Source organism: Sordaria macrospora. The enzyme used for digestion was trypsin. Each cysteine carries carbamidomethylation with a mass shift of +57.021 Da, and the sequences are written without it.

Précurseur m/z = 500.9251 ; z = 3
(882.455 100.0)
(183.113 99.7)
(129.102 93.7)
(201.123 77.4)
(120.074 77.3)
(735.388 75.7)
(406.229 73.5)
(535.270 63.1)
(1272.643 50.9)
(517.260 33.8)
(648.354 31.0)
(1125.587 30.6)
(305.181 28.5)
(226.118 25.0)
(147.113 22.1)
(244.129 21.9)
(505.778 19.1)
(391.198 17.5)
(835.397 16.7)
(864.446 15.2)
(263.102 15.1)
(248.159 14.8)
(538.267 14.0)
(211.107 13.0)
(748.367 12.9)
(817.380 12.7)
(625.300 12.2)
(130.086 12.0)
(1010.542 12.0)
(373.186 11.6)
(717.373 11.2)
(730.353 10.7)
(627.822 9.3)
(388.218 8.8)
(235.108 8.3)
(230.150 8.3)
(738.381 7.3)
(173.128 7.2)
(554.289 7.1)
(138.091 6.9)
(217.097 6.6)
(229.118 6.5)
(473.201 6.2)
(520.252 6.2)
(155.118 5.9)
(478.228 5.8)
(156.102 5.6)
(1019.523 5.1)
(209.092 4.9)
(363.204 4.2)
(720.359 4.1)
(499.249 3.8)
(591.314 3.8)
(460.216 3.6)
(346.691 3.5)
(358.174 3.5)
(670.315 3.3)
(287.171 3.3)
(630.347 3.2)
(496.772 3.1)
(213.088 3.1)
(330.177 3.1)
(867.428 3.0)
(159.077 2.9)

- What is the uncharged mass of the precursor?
  1499.753 Da, where the mass equals 3 times (m/z − 1.00728).

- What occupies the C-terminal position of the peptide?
  K, that is, lysine.

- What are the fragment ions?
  [(147.11, "y1"), (248.16, "y2"), (305.18, "y3"), (406.23, "y4"), (535.27, "y5"), (648.35, "y6"), (735.39, "y7"), (882.46, "y8"), (1010.54, "y9"), (505.78, "y9 2+"), (1125.59, "y10"), (1272.64, "y11"), (229.12, "b2"), (129.10, "y1-H2O"), (130.09, "y1-NH3"), (230.15, "y2-H2O"), (287.17, "y3-H2O"), (388.22, "y4-H2O"), (517.26, "y5-H2O"), (630.35, "y6-H2O"), (717.37, "y7-H2O"), (864.45, "y8-H2O"), (496.77, "y9-H2O 2+"), (554.29, "y10-H2O 2+"), (627.82, "y11-H2O 2+"), (211.11, "b2-H2O"), (358.17, "b3-H2O"), (473.20, "b4-H2O"), (748.37, "b6-H2O"), (835.40, "b7-H2O"), (201.12, "a2"), (159.08, "internal TG"), (217.10, "internal FS-H2O"), (235.11, "internal FS"), (244.13, "internal DK"), (263.10, "internal FD"), (363.20, "internal KFS"), (391.20, "internal FDK"), (478.23, "internal DKFS"), (538.27, "internal FDKF")]

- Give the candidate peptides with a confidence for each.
  EVFDKFSLETGTK
P(correct): 99%

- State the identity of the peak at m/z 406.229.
  It is y4 at m/z 406.229: the last 4 residues (TGTK), charge 1+.